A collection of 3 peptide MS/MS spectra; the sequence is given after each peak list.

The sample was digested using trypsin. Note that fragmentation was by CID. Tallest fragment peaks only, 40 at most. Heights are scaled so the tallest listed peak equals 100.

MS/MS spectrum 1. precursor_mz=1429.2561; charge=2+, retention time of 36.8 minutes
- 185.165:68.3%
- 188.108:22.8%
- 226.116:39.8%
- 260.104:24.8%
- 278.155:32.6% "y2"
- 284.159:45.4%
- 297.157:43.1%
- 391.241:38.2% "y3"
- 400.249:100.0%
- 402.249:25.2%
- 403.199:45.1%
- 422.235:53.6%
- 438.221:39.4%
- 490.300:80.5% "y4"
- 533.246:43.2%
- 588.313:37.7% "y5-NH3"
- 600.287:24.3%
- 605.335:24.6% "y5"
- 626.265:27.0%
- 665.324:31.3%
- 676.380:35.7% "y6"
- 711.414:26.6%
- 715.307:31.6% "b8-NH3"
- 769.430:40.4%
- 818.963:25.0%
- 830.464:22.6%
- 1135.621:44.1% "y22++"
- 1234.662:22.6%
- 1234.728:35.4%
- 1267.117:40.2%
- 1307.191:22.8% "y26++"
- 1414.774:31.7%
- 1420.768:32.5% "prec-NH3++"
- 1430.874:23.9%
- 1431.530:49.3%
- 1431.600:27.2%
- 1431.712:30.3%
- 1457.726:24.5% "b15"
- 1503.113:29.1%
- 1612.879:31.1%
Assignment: LMANSAGSVADLVEVGIRVEGLADVIMK (prob. 0.90)
Modified residues: none

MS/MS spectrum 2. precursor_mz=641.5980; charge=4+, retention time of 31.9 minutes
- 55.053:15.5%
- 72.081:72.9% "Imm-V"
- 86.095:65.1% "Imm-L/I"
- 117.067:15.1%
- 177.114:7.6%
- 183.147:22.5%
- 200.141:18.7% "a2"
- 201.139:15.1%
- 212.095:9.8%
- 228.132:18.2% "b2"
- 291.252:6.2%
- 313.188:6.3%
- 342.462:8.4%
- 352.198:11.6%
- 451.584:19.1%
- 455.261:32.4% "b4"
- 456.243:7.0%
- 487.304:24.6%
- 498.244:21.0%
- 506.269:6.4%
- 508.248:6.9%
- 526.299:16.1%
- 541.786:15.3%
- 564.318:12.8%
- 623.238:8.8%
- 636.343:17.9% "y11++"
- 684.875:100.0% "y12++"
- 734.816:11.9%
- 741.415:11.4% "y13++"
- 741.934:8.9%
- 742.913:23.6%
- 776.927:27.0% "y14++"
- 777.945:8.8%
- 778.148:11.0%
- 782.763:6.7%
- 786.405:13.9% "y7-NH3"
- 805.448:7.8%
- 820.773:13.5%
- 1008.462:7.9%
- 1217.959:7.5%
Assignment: NLNIWEAAVALPLAFHSVMPNKK (prob. 0.90)
Modified residues: none

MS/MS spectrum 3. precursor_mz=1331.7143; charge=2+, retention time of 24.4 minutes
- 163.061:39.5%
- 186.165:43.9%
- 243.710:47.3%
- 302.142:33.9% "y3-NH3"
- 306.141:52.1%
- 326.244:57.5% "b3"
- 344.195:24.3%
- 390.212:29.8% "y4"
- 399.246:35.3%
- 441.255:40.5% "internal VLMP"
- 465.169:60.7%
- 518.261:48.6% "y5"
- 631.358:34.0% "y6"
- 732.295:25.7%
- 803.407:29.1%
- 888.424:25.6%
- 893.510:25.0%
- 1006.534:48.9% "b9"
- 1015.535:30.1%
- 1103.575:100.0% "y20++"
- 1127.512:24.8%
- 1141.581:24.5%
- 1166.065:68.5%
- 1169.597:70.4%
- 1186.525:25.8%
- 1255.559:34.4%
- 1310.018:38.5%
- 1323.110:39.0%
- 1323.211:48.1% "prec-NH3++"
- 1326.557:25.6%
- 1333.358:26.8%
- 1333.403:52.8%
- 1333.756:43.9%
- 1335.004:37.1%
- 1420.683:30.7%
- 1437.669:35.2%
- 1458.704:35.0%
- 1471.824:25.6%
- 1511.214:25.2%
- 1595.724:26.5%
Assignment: IVLMPVHTDADIDKIQLEIQAGSR (prob. 0.90)
Modified residues: none